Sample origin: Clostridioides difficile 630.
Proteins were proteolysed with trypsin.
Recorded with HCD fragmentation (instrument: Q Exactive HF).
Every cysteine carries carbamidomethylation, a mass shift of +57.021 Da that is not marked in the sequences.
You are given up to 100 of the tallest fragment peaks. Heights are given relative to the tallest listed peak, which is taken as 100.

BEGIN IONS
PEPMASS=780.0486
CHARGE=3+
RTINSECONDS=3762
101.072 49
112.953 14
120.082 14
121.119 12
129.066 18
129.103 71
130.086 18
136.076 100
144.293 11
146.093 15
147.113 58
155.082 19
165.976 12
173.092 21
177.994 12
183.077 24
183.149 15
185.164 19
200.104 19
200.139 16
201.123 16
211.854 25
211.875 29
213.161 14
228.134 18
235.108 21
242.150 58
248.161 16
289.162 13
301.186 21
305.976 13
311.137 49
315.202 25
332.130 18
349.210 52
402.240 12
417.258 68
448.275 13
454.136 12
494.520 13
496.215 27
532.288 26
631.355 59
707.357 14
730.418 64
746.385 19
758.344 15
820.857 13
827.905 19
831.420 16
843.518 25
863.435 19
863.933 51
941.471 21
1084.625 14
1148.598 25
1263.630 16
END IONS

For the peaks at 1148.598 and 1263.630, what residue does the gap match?
Observed difference: 115.032. Matching residue: aspartate (D). Residue mass: 115.027.

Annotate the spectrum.
101.07 is Q immonium, 129.10 is y1-H2O, 130.09 is y1-NH3, 136.08 is Y immonium, 147.11 is y1, 173.09 is a2, 183.08 is b2-H2O, 185.16 is internal-IV-CO, 200.10 is internal-AQ, 213.16 is internal-IV, 228.13 is internal-GVA, 235.11 is internal-AY, 311.14 is b3-H2O, 417.26 is y4, 496.22 is b5-H2O, 532.29 is y5, 631.36 is y6, 730.42 is y7, 746.39 is y14²⁺, 827.91 is y15²⁺, 843.52 is y8, 863.44 is y16²⁺, 941.47 is y18²⁺, 1148.60 is y11, 1263.63 is y12

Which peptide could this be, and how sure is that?
EAQQGVAYLDDGTM[+15.9949]IVVDGGRK, probability 0.99